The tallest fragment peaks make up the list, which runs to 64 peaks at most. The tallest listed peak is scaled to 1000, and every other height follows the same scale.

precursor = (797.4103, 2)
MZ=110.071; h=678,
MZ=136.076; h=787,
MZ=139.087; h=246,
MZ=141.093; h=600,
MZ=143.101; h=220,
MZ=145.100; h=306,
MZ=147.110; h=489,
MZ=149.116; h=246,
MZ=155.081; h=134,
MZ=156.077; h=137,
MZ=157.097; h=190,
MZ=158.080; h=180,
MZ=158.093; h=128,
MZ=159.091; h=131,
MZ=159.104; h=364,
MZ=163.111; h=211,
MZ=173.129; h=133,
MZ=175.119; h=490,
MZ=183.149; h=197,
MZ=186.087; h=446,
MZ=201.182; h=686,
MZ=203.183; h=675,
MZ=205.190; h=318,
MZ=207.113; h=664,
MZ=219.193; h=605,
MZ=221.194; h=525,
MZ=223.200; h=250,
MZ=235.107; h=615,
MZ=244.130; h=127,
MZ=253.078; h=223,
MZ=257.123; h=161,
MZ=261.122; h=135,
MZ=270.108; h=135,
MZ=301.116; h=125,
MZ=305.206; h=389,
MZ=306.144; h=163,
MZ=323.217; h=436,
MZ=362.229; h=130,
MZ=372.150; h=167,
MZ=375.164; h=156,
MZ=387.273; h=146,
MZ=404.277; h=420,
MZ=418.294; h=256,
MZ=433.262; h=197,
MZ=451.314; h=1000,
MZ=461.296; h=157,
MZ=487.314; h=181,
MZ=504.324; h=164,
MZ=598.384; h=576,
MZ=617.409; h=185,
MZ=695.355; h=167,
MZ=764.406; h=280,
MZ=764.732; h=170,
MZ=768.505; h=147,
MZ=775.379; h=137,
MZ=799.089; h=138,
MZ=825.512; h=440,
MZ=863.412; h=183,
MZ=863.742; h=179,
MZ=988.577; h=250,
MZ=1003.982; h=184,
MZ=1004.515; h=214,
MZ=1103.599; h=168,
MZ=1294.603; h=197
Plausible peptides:
  AYANADYGGIFK(itraq8), probability 99%
Modifications: an iTRAQ 8-plex tag on K12; Chemical formula: C67[13C]7H108N17[15N]O21; Precursor mass error: -5.1 ppm; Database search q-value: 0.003; Observed mass: 1592.806 Da
Peak identities:
MZ=110.071; h=678; annotation=?,
MZ=136.076; h=787; annotation=immonium Y,
MZ=139.087; h=246; annotation=?,
MZ=141.093; h=600; annotation=?,
MZ=143.101; h=220; annotation=?,
MZ=145.100; h=306; annotation=?,
MZ=147.110; h=489; annotation=?,
MZ=149.116; h=246; annotation=?,
MZ=155.081; h=134; annotation=?,
MZ=156.077; h=137; annotation=?,
MZ=157.097; h=190; annotation=?,
MZ=158.080; h=180; annotation=?,
MZ=158.093; h=128; annotation=?,
MZ=159.091; h=131; annotation=?,
MZ=159.104; h=364; annotation=?,
MZ=163.111; h=211; annotation=?,
MZ=173.129; h=133; annotation=?,
MZ=175.119; h=490; annotation=?,
MZ=183.149; h=197; annotation=?,
MZ=186.087; h=446; annotation=?,
MZ=201.182; h=686; annotation=?,
MZ=203.183; h=675; annotation=?,
MZ=205.190; h=318; annotation=?,
MZ=207.113; h=664; annotation=a2,
MZ=219.193; h=605; annotation=?,
MZ=221.194; h=525; annotation=?,
MZ=223.200; h=250; annotation=?,
MZ=235.107; h=615; annotation=b2,
MZ=244.130; h=127; annotation=?,
MZ=253.078; h=223; annotation=?,
MZ=257.123; h=161; annotation=internal-ANA,
MZ=261.122; h=135; annotation=?,
MZ=270.108; h=135; annotation=?,
MZ=301.116; h=125; annotation=internal-NAD,
MZ=305.206; h=389; annotation=?,
MZ=306.144; h=163; annotation=b3,
MZ=323.217; h=436; annotation=?,
MZ=362.229; h=130; annotation=?,
MZ=372.150; h=167; annotation=internal-ANAD,
MZ=375.164; h=156; annotation=?,
MZ=387.273; h=146; annotation=?,
MZ=404.277; h=420; annotation=?,
MZ=418.294; h=256; annotation=?,
MZ=433.262; h=197; annotation=?,
MZ=451.314; h=1000; annotation=y1,
MZ=461.296; h=157; annotation=?,
MZ=487.314; h=181; annotation=?,
MZ=504.324; h=164; annotation=?,
MZ=598.384; h=576; annotation=y2,
MZ=617.409; h=185; annotation=?,
MZ=695.355; h=167; annotation=?,
MZ=764.406; h=280; annotation=?,
MZ=764.732; h=170; annotation=?,
MZ=768.505; h=147; annotation=?,
MZ=775.379; h=137; annotation=?,
MZ=799.089; h=138; annotation=?,
MZ=825.512; h=440; annotation=y5,
MZ=863.412; h=183; annotation=?,
MZ=863.742; h=179; annotation=?,
MZ=988.577; h=250; annotation=y6,
MZ=1003.982; h=184; annotation=?,
MZ=1004.515; h=214; annotation=?,
MZ=1103.599; h=168; annotation=y7,
MZ=1294.603; h=197; annotation=?

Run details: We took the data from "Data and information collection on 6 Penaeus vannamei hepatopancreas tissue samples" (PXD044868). Taxonomy: Penaeus vannamei. Sample details: material: hepatopancreas; treatment: white spot syndrome virus infection; time: 12 h post infection. Digestion enzyme: trypsin. Spectra from Q Exactive HF.